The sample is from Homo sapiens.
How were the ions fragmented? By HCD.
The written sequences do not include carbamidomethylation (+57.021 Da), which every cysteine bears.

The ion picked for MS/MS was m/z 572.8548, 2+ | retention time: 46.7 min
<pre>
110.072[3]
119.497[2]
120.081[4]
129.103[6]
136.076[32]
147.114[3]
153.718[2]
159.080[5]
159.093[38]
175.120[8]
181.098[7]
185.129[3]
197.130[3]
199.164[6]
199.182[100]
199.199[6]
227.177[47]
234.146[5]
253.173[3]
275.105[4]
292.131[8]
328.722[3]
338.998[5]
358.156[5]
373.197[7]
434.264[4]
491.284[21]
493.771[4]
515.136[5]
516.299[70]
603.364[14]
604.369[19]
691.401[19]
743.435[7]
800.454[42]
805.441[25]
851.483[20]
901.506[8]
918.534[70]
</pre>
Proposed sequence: LILNSIGSLSK
How sure: very strong
Alternatives: none
Mods: none; Elemental formula: C51H93N13O16; Calculated monoisotopic mass: 1143.6863 Da; From protein: Transcription factor 19 (TCF19, Q9Y242); Position in protein: 174-184; Species: Homo sapiens; Residues the ladder does not order: S8-L9
Assignments: 147.114 = y1; 234.146 = y2; 434.264 = y4; 491.284 = y5; 604.369 = y6; 691.401 = y7; 805.441 = y8; 918.534 = y9; 227.177 = b2; 129.103 = y1-H2O; 901.506 = y9-NH3; 199.182 = a2